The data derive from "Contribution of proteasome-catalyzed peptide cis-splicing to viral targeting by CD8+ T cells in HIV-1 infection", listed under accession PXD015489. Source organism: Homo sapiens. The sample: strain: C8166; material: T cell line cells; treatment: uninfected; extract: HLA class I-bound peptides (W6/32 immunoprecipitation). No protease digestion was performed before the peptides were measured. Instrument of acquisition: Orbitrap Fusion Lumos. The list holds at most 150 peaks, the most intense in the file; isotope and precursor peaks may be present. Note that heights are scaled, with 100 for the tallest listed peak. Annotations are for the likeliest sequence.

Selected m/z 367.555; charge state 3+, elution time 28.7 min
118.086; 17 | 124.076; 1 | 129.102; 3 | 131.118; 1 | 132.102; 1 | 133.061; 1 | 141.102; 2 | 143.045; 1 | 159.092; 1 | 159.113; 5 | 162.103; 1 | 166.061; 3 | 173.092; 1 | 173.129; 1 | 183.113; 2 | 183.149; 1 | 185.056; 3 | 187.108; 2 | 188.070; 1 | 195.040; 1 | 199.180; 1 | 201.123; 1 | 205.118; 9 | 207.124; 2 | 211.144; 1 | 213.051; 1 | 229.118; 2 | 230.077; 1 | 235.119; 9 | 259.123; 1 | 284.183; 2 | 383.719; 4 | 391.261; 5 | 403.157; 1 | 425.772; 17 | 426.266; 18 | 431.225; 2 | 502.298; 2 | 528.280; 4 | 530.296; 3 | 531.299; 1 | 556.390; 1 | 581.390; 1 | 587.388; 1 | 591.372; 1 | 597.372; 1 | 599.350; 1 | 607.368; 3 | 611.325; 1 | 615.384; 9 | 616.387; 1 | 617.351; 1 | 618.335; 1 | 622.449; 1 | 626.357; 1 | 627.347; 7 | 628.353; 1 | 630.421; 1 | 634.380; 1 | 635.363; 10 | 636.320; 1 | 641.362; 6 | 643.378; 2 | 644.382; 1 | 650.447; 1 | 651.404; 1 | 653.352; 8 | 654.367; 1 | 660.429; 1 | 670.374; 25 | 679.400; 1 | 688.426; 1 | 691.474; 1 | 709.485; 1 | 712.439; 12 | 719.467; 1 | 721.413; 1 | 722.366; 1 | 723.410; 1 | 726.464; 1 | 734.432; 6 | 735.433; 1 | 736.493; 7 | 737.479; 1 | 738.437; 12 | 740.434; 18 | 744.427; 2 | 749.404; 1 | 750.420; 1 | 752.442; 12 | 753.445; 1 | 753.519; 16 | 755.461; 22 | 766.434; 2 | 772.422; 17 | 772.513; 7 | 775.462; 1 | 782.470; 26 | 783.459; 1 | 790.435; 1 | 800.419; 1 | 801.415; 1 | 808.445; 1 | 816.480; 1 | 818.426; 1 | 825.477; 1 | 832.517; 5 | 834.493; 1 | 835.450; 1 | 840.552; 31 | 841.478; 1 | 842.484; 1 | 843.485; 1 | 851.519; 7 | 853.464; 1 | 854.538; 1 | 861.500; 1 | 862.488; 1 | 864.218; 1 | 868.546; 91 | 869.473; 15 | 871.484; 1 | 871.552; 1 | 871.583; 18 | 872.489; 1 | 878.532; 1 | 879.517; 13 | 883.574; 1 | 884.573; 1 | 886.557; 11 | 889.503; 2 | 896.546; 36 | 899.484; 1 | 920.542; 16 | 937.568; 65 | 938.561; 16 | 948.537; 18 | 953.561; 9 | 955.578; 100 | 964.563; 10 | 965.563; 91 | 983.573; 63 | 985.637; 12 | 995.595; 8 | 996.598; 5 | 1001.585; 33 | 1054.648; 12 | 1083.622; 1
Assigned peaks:
ion	m/z
y1	118.086
y2-18	187.108
y2	205.118
b2-17	213.051
b2	230.077
b6-17^2+	383.719
y5	587.388
b5-17	653.352
b5	670.374
y6-17	726.464
a6	755.461
b6-17	766.434
b6	783.459
a7	868.546
y7	871.583
b7-18	878.532
b7-17	879.517
b7	896.546
a8	955.578
b8-18	965.563
b8	983.573
Possible peptides:
  DNKRRILSV - fairly confident
Molecular formula: C46H85N17O14; Share of listed intensity explained: 47%; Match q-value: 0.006; Measured neutral mass: 1099.643 Da
Likely interfering peptide: LPHHRVIEV (3+), giving b2 211.144, y5 615.384, b5 641.362, b6 740.434, y6 752.442, y7 889.503